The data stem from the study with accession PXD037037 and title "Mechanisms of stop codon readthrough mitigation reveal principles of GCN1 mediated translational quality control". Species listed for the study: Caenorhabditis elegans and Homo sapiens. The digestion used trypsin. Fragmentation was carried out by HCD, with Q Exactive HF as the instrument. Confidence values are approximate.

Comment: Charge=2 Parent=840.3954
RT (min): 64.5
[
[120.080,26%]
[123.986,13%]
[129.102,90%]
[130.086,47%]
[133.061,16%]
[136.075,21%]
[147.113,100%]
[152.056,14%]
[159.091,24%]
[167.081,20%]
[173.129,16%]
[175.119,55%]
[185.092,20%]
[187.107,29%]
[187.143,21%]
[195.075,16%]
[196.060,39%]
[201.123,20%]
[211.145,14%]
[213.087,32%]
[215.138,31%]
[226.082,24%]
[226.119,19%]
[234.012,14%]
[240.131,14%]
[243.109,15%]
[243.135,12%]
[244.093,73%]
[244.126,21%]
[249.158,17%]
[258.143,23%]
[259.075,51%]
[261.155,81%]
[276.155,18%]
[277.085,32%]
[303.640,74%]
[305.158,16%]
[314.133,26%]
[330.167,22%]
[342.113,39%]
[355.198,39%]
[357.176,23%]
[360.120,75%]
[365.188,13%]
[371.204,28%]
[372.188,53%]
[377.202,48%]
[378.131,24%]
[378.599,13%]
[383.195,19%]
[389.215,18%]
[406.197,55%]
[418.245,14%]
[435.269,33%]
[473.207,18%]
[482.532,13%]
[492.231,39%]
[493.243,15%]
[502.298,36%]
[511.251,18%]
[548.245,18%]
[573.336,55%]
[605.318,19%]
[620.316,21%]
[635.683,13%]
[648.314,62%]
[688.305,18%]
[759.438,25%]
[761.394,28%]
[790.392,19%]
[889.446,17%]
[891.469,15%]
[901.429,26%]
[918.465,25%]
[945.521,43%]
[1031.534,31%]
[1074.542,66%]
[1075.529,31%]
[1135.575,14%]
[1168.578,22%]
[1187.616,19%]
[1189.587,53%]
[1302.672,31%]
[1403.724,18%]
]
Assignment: EM[Oxidation]TLDEWK[Carboxymethyl]AIQNK - favoured
Neutral mass: 1678.776 Da
Interpreted peaks:
y1	147.113
y2	261.155
y3	389.215
y4	502.298
y5	573.336
y6	759.438
y7	945.521
y9	1189.587
y10	1302.672
y11	1403.724
b2	277.085
b3	378.131
y1-H2O	129.102
y1-NH3	130.086
y2-NH3	244.126
y3-H2O	371.204
y3-NH3	372.188
b2-CH4SO	213.087
b2-H2O	259.075
b3-CH4SO	314.133
b3-H2O	360.120
b4-H2O	473.207
TLD internal	330.167
immonium W	159.091